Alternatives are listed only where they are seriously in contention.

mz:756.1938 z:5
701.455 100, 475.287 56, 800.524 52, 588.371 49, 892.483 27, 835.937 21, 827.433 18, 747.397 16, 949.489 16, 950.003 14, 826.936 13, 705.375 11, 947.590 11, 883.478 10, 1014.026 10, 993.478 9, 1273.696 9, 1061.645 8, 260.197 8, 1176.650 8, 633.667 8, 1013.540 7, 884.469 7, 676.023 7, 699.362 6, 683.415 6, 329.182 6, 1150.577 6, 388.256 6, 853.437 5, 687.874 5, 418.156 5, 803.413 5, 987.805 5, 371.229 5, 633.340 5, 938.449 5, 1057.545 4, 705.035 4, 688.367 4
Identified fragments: 260.197 y2+ | 329.182 internal ISQ | 371.229 y3-NH3+ | 388.256 y3+ | 475.287 y4+ | 588.371 y5+ | 633.340 b18+++ | 676.023 b19+++ | 687.874 y13-NH3++ | 701.455 y6+ | 705.035 b20+++ | 705.375 b20+++ isotope | 800.524 y7+ | 826.936 b16-H2O++ | 827.433 b16-NH3++ | 835.937 b16++ | 883.478 b17-H2O++ | 892.483 b17++ | 947.590 y8+ | 949.489 b18++ | 1013.540 b19++ | 1061.645 y9+ | 1176.650 y10+
Best candidate: KKPKLESKPSNGDSSSINQSADSGGTDNFVLISQLK, 90%
Calculated mass: 3775.9228 Da; Error: +2.6 ppm; Taxon: Homo sapiens; Measured neutral mass: 3775.933 Da; Order not shown by the fragments: K1-S16, A21-T26, L35-K36

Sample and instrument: The sample originates from Homo sapiens. Sample conditions: strain: U2OS; treatment: untreated; time: 0 h; extract: His10-SUMO-2 conjugate purification (denaturing). The digesting enzyme was trypsin. Dissociation method: HCD.